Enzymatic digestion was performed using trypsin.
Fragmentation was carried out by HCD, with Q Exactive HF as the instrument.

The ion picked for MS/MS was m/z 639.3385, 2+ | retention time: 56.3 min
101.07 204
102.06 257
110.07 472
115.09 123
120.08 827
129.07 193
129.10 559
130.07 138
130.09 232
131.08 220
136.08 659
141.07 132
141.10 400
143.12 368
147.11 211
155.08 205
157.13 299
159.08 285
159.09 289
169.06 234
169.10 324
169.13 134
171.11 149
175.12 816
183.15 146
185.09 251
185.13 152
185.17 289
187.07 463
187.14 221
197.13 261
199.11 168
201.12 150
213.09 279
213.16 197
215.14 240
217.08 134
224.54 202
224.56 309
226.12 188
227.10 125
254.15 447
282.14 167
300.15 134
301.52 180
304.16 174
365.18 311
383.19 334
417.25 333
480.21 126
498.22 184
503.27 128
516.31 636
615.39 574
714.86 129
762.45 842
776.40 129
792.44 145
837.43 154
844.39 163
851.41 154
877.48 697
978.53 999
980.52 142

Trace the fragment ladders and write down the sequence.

Precursor neutral mass is 1276.662 Da (m/z 639.3385, charge state 2+).

y ladder from the C-terminus, baseline water + proton = 19.018:
y1 175.12: +156.10 = R
y2 304.16: +129.04 = E
y3 417.25: +113.09 = L/I
y4 516.31: +99.06 = V
y5 615.39: +99.08 = V
y6 762.45: +147.06 = F
y7 877.48: +115.03 = D
y8 978.53: +101.05 = T
Last y -> MH+ (whole peptide): 299.14 = an open gap

With a proton (1.007) as the starting point, the b ladder from the N-terminus reads:
b? 187.07: +186.06 = a gap that may be W, or A + D, or E + G (this step gives no order)
b? 300.15: +113.08 = L/I

The steps fix (186.06 Da)LTDFVVLER, where a mass stands for residues that they leave open. L = Leu or Ile.

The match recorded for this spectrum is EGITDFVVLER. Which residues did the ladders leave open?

The gap of 186.06 is EG, calculated 186.064.
Calculated mass 1276.666 Da; observed 1276.662 Da.

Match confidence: 0.90
Fragment matches: 175.12 (y1), 304.16 (y2), 417.25 (y3), 516.31 (y4), 615.39 (y5), 762.45 (y6), 877.48 (y7), 978.53 (y8), 187.07 (b2), 300.15 (b3), 169.06 (b2-H2O), 282.14 (b3-H2O), 383.19 (b4-H2O), 498.22 (b5-H2O), 102.06 (a1), 159.08 (a2), 143.12 (internal GI-CO), 171.11 (internal GI), 185.17 (internal VL-CO), 187.14 (internal IT-CO), 197.13 (internal IT-H2O), 213.16 (internal VL), 215.14 (internal IT), 217.08 (internal TD), 120.08 (immonium F)